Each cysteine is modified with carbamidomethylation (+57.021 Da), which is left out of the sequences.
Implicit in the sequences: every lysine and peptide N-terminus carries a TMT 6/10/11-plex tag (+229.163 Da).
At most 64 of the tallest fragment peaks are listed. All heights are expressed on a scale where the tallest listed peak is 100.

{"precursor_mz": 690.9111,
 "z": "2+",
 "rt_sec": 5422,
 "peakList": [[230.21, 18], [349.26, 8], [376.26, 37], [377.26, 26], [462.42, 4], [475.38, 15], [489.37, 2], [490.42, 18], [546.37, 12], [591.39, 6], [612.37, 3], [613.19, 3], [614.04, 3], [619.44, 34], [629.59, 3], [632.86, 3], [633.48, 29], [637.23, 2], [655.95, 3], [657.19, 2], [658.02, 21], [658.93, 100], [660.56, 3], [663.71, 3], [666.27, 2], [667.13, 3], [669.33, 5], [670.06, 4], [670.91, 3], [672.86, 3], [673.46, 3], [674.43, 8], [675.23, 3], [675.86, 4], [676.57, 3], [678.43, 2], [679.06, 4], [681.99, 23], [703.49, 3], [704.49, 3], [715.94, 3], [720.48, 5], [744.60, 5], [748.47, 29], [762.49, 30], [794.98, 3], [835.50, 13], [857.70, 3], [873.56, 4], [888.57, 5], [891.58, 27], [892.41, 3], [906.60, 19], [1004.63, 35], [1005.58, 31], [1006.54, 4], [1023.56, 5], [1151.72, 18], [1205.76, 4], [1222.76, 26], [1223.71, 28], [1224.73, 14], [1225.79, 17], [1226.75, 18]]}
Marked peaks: 376.26 -> y1 | 475.38 -> y2 | 546.37 -> y3 | 633.48 -> y4 | 762.49 -> y5 | 891.58 -> y6 | 1004.63 -> y7 | 377.26 -> b1 | 490.42 -> b2 | 619.44 -> b3 | 748.47 -> b4 | 835.50 -> b5 | 906.60 -> b6 | 873.56 -> y6-H2O | 888.57 -> b6-H2O | 349.26 -> a1 | 462.42 -> a2 | 591.39 -> a3 | 720.48 -> a4 | 681.99 -> precursor-H2O^2 | 892.41 -> y6 iso1
Interpretation: FLEESAVK, 99%
PTMs: only the fixed ones
Molecular formula: C58[13C]8H107N11[15N]2O18
Cleavages seen: 7 of 7
Protein's organism: Homo sapiens

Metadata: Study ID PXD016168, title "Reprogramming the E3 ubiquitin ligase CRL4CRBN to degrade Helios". Source organism: Homo sapiens. Recorded for this sample: run type: fraction series; strain: Jurkat; material: cells; health: T-cell acute lymphoblastic leukemia cell line; time: 4 hours; tmt channels: vehicle (DMSO) x3, ALV1 1 µM, ALV2 1 µM; fraction: 8. Protease: trypsin. Mass spectrometer Orbitrap Fusion Lumos, fragmentation CID. Expect fragment mass errors of up to 0.5 m/z.